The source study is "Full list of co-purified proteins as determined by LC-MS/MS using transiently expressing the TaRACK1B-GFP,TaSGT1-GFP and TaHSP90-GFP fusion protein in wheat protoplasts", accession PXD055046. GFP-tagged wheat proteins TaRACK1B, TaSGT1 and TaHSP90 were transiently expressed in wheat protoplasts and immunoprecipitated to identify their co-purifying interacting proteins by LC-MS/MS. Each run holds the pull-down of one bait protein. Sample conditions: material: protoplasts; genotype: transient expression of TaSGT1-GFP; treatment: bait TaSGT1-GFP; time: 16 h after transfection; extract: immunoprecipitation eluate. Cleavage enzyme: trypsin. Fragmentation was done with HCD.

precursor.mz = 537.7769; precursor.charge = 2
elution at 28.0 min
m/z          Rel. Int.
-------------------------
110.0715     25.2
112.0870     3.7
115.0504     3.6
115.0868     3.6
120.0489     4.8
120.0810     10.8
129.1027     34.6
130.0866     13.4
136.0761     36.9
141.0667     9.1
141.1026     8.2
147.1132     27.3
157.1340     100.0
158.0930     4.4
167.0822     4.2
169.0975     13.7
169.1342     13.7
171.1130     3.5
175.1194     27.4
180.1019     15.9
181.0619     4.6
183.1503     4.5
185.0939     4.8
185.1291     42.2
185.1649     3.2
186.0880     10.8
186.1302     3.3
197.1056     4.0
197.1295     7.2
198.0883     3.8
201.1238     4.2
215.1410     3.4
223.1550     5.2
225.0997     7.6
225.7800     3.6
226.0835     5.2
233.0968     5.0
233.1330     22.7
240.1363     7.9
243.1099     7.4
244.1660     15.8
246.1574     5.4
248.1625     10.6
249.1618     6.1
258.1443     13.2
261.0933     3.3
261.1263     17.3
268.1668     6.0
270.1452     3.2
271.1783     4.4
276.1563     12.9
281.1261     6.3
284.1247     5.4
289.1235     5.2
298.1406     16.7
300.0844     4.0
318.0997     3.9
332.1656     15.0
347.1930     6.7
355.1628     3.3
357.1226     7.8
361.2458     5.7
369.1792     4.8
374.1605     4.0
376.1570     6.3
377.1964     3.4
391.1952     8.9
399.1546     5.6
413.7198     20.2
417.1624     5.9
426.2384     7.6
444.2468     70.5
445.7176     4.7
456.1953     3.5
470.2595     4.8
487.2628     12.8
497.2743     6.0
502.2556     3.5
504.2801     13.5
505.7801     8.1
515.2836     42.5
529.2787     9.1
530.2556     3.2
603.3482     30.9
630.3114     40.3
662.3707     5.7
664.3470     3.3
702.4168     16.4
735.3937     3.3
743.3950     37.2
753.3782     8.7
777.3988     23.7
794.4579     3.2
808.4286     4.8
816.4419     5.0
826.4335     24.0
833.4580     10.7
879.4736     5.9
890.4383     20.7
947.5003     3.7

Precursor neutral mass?
1073.539 Da, obtained as 2 × (m/z − 1.00728).

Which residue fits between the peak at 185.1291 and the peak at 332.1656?
Gap: 147.0365 | Match: methionine (M) with oxidation | Residue mass: 147.0354

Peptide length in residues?
Peptide length = 10 residues.

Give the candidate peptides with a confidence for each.
ALM(ox)LDAPAEK, probability 99%

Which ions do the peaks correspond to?
129.1027 (y1-H2O); 130.0866 (y1-NH3); 147.1132 (y1); 157.1340 (a2); 185.1291 (b2); 186.1302 (b2 M+1); 240.1363 (internal APA); 258.1443 (y5^2+); 268.1668 (b3-CH4SO); 276.1563 (y2); 284.1247 (internal DAP); 298.1406 (internal PAE); 332.1656 (b3); 347.1930 (y3); 355.1628 (internal DAPA); 369.1792 (internal APAE); 376.1570 (internal M(ox)LD); 413.7198 (y8-CH4SO^2+); 426.2384 (y4-H2O); 444.2468 (y4); 445.7176 (y8^2+); 497.2743 (y5-H2O); 505.7801 (parent-CH4SO^2+); 515.2836 (y5); 630.3114 (y6); 743.3950 (y7); 826.4335 (y8-CH4SO); 890.4383 (y8)

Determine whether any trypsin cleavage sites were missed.
No.

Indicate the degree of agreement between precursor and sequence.
Since the calculated m/z is 537.7786, the error works out to -3.2 ppm.